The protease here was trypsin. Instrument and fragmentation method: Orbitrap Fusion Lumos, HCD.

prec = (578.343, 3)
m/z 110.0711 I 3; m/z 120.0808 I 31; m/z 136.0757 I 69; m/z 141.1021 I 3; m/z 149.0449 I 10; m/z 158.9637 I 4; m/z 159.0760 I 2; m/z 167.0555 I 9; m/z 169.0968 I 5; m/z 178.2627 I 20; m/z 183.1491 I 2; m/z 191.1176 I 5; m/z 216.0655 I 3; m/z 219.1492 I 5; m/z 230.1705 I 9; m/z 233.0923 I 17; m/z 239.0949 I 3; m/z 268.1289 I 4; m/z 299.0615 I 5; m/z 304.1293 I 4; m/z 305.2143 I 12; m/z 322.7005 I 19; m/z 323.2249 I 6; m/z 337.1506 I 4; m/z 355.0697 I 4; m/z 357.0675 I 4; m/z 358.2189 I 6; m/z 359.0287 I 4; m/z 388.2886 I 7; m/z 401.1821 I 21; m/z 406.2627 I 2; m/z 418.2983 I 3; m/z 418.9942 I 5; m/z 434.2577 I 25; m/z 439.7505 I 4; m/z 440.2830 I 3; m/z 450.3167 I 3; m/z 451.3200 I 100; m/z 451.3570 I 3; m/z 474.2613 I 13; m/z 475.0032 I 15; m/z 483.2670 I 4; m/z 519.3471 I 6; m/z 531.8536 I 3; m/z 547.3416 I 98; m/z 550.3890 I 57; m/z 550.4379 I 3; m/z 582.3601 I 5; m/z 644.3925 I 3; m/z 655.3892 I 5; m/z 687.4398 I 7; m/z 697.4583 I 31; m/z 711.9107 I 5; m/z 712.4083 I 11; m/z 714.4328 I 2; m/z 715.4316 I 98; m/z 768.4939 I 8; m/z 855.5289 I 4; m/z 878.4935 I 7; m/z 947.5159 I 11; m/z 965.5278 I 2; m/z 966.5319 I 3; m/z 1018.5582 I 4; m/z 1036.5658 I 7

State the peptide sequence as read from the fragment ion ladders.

For precursor m/z 578.343 and charge 3+: neutral mass 1732.007 Da.

Here is the y series, read from the C-terminus and starting from water plus a proton (19.018):
y1 451.3200: +432.3022 = K(+304.21)
y2 550.3890: +99.0690 = V
y3 697.4583: +147.0693 = F
y4 768.4939: +71.0356 = A
y5 855.5289: +87.0350 = S
Last y -> MH+ (whole peptide): 877.49 = an open gap

b series, read from the N-terminus, beginning at a proton (1.007):
b1 434.2577: +433.2504 = E with the terminal +304.21
b2 547.3416: +113.0839 = L/I
b3 644.3925: +97.0509 = P
b4 715.4316: +71.0391 = A
b5 878.4935: +163.0619 = Y
b6 965.5278: +87.0343 = S
b7 1036.5658: +71.0380 = A
Taking water and the last b ion from MH+ leaves 678.44 = an open gap

For the matched peptide, [+304.2071]-EIPAYSAFVK[+304.2071], the calculated mass is 1732.006 Da. The mass differences alone cannot distinguish L from I.

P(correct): 0.99
Peak labels: F immonium 120.0808, Y immonium 136.0757, int. PA-CO 141.1021, int. SA 159.0760, int. PA 169.0968, intact tag 305.2143, a1 406.2627, b1 434.2577, y1 451.3200, a2 519.3471, b2 547.3416, y2 550.3890, b3 644.3925, a4 687.4398, y3 697.4583, b4 715.4316, y4 768.4939, y5 855.5289, b5 878.4935, b6-H2O 947.5159, b6 965.5278, b7-H2O 1018.5582, b7 1036.5658